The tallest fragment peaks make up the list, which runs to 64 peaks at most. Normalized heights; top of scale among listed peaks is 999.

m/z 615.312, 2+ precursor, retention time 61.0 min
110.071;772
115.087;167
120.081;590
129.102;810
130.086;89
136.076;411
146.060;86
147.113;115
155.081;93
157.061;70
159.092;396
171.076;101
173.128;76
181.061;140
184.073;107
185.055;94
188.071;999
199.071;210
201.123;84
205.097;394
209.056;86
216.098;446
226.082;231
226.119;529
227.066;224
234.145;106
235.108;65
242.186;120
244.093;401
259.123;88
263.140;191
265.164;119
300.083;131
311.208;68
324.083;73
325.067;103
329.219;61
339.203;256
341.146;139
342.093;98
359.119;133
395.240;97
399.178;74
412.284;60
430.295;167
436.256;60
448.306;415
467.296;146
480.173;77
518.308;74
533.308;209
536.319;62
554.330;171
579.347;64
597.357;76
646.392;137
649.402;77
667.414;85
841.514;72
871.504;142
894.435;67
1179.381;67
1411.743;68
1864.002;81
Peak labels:
* 159.092 = W immonium
* 205.097 = y1
* 216.098 = a2
* 226.082 = b2-18
* 227.066 = b2-17
* 244.093 = b2
* 311.208 = int. LKS-18
* 329.219 = int. LKS
* 339.203 = int. PQL
* 341.146 = int. DPQ
* 342.093 = b3-17
* 359.119 = b3
* 436.256 = y7^2
* 467.296 = int. PQLK
* 533.308 = y4
* 554.330 = int. PQLKS
* 646.392 = y5
* 667.414 = int. PQLKSL
* 871.504 = y7
* 894.435 = b8-18
ID: NEDPQLKSLW
Posterior probability: 99%
Modifications: none
Molecular formula: C55H84N14O18
Theoretical neutral mass: 1228.6088 Da
Intensity explained: 32%
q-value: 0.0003
Protein: GATOR2 complex protein MIOS (MIOS, Q9NXC5)
Position in protein: 418-427
Residues the ladder does not order: N1-E2, P4-Q5, K7-L9

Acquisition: Sample: Homo sapiens. The sample: material: lung tumor tissue; clinical group: non-small cell lung carcinoma; extract: MHC class I immunoprecipitation (W6/32), eluted peptides. Undigested sample; no protease applied. The instrument used was orbitrap.